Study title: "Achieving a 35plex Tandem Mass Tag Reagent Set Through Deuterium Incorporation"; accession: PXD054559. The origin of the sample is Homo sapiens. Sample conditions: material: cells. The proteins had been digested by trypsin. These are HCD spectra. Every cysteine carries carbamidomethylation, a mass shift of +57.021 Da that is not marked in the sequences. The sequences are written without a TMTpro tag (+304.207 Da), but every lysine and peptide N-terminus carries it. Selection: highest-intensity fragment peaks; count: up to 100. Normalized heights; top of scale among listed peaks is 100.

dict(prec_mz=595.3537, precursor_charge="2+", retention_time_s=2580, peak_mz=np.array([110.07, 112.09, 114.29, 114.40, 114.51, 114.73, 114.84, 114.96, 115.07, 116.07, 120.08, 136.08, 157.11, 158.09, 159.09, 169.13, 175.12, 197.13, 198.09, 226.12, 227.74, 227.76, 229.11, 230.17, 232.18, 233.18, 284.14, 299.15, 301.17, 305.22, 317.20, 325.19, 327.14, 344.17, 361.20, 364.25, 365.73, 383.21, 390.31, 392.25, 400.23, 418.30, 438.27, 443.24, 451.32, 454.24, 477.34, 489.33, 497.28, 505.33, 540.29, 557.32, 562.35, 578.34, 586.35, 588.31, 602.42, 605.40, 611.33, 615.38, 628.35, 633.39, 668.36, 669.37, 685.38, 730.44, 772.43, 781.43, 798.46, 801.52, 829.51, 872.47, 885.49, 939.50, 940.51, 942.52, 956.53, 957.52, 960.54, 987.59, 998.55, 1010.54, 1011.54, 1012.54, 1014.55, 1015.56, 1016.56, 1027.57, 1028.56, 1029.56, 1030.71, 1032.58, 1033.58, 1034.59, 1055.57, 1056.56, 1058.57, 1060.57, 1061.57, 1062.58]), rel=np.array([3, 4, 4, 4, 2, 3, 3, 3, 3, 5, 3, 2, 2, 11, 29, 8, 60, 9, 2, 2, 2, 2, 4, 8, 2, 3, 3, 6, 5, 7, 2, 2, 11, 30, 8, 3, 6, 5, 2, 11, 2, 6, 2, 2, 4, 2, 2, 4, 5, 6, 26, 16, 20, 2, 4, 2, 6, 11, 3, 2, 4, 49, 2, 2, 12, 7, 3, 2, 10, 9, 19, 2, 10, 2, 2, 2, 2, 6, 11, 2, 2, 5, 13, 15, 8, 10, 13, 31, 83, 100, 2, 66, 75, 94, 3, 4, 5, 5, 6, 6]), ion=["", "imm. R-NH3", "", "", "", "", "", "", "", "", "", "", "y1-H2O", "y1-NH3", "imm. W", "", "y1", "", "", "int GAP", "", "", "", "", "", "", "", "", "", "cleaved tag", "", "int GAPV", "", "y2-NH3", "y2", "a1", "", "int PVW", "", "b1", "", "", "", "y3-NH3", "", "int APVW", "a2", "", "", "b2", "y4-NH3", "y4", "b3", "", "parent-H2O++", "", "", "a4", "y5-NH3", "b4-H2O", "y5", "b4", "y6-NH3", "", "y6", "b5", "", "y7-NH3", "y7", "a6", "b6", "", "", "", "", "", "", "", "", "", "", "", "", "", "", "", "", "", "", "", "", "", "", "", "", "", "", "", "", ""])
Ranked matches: {"SLGAPVWR": 0.99}
Modifications: only the fixed ones; Formula: C49[13C]7H89N13[15N]2O13; Mass error: -1.0 ppm; Explained intensity: 35%; Bond coverage: 7 of 7; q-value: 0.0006; Species: Homo sapiens; Stretches of unproven order: none